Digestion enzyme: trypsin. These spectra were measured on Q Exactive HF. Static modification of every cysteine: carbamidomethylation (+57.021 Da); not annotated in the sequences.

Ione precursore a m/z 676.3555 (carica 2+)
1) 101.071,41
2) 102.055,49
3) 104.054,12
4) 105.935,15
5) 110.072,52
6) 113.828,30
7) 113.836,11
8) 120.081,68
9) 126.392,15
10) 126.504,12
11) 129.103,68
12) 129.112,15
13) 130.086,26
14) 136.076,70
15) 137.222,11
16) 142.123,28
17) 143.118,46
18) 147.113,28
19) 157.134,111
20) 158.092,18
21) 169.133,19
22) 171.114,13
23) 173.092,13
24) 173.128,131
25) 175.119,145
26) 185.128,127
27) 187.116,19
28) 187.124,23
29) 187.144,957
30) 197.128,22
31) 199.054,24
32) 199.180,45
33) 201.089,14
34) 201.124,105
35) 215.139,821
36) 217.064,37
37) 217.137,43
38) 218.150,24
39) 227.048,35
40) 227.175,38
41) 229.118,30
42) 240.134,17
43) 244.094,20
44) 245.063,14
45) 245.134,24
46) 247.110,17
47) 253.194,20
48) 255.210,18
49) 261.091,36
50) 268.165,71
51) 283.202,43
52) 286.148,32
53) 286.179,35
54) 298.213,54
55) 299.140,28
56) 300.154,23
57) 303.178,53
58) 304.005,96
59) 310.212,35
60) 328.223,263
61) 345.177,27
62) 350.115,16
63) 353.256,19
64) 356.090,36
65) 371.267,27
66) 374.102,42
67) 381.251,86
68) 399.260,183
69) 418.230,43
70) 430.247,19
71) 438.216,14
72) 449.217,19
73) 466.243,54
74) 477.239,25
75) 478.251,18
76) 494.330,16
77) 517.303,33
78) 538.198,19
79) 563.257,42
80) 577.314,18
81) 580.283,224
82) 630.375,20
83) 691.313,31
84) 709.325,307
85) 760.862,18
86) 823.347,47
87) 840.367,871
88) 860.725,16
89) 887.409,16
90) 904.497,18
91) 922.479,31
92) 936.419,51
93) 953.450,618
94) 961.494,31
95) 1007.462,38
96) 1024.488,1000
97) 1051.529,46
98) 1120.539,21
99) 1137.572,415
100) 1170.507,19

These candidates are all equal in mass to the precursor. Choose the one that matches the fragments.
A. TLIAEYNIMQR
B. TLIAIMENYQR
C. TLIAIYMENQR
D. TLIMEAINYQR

Best fit: B

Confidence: firm
Assigned peaks: y8 (1024.488); a2 (187.144); y6 (840.367); b2 (215.139); y7 (953.450); y9 (1137.572); y5 (709.325); b3 (328.223); y4 (580.283); b4 (399.260); y1 (175.119); internal IA (185.128); internal IA-CO (157.134); b4-H2O (381.251); immonium Y (136.076); y3 (466.243); internal LIA (298.213); y2 (303.178); y7-NH3 (936.419); immonium E (102.055); y6-NH3 (823.347); internal LI-CO (199.180); internal IM-CO (217.137); y4-NH3 (563.257); immonium Q (101.071); y8-NH3 (1007.462); internal LI (227.175); internal ME (261.091); b3-H2O (310.212); y2-NH3 (286.148); y5-H2O (691.313); a4 (371.267); internal IM (245.134); b2-H2O (197.128); y9-NH3 (1120.539); internal EN (244.094); internal MENY (538.198); y3-NH3 (449.217); y1-NH3 (158.092); b5-H2O (494.330); immonium R (129.112); immonium M (104.054)